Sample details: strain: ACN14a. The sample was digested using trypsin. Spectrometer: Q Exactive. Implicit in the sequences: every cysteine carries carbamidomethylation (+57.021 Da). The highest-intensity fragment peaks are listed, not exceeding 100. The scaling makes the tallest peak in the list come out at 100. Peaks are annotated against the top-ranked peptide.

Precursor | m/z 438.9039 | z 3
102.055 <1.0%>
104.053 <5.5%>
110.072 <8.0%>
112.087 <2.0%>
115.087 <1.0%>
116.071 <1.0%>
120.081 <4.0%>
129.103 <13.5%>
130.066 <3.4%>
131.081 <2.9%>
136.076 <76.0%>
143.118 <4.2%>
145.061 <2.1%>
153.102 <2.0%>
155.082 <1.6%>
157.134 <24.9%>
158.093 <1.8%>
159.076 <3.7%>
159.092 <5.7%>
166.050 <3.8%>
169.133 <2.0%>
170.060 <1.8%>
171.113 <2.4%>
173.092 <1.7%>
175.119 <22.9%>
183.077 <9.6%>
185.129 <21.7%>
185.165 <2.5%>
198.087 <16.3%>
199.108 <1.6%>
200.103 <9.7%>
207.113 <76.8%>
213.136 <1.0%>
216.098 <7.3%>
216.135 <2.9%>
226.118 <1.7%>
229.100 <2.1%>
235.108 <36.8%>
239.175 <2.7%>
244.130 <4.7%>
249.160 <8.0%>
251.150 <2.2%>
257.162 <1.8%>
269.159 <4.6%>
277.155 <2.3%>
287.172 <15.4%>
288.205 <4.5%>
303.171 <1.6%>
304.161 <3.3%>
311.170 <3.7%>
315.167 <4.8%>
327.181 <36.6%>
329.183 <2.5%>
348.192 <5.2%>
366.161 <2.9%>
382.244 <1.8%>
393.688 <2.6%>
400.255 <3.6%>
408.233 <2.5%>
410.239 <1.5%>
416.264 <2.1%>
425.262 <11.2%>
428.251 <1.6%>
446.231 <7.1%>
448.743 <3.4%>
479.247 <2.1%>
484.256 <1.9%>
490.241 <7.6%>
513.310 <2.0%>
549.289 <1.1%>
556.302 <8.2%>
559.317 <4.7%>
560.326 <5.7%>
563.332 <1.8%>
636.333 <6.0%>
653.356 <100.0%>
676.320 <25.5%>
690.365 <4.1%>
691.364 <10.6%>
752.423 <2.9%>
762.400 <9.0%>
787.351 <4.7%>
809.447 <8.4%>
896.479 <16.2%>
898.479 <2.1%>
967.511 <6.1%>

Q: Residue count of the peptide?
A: A total of 12 residues.

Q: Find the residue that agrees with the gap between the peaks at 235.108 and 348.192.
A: For a gap of 113.084, the match is leucine or isoleucine (L/I), with residue mass 113.084.

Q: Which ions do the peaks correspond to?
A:
175.119	y(1)
288.205	y(2)
425.262	y(3)
213.136	y(3)^2+
556.302	y(4)
653.356	y(5)
327.181	y(5)^2+
752.423	y(6)
809.447	y(7)
896.479	y(8)
448.743	y(8)^2+
967.511	y(9)
484.256	y(9)^2+
235.108	b(2)
348.192	b(3)
158.093	y(1)-NH3
408.233	y(3)-NH3
636.333	y(5)-NH3
207.113	a(2)
131.081	int AS-CO
145.061	int SG
157.134	int LA-CO
159.076	int AS
185.129	int LA
198.087	int ASG-H2O
216.098	int ASG
226.118	int SGV-H2O
229.100	int PM
244.130	int SGV
249.160	int YL-CO
251.150	int HL
277.155	int YL
315.167	int ASGV
329.183	int LASG
366.161	int PMH
479.247	int PMHL
104.053	imm. M
110.072	imm. H
112.087	imm. R-NH3
136.076	imm. Y

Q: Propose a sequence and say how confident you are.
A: AYLASGVPMHLR
Posterior probability: 99%
Next best: none close

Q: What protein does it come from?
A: Methyltransferase (FRAAL4831, Q0RGB6), residues 217 to 228.

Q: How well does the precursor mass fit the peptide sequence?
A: Referenced to the computed m/z of 438.9044, the error is -1.2 ppm.

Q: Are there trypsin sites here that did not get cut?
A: Missed sites: 0.

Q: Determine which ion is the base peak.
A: Peak at m/z 653.356, assigned y(5): the last 5 residues (PMHLR), charge 1+.